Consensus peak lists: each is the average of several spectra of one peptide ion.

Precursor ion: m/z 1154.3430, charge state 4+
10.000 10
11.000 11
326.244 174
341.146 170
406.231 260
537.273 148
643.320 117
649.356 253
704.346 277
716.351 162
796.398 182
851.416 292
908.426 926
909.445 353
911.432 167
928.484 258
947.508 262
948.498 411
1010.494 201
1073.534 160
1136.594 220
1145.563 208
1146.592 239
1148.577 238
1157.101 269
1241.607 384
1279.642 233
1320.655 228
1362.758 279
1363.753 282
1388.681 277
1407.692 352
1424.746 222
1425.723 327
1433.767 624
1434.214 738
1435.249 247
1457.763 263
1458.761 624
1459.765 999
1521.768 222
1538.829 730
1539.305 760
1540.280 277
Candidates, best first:
1) FTVGIYDDVTNLSLPLPENTLPNSAKLEALFYGLGSDGSVSATK [0.90]
Elemental formula: C208H325N49O69; Calculated mass: 4613.3429 Da; Intensity explained: 41%; Bond coverage: 14 of 43; Protein match: Probable pyruvate-flavodoxin oxidoreductase (ydbK, P52647); Protein's organism: Escherichia coli
Assignments:
908.426 → y10
1538.829 → b14
1433.767 → y28 2+
1241.607 → y13
1407.692 → b13-H2O
1425.723 → b13
851.416 → y9
1388.681 → y14
406.231 → y4
649.356 → y7
1320.655 → y26 2+
1424.746 → y28-H2O 2+
1521.768 → b28 2+
1010.494 → b9
796.398 → b7
341.146 → int(PEN)
911.432 → b8

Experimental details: The sample material stems from Escherichia coli. Peptides were fragmented with HCD.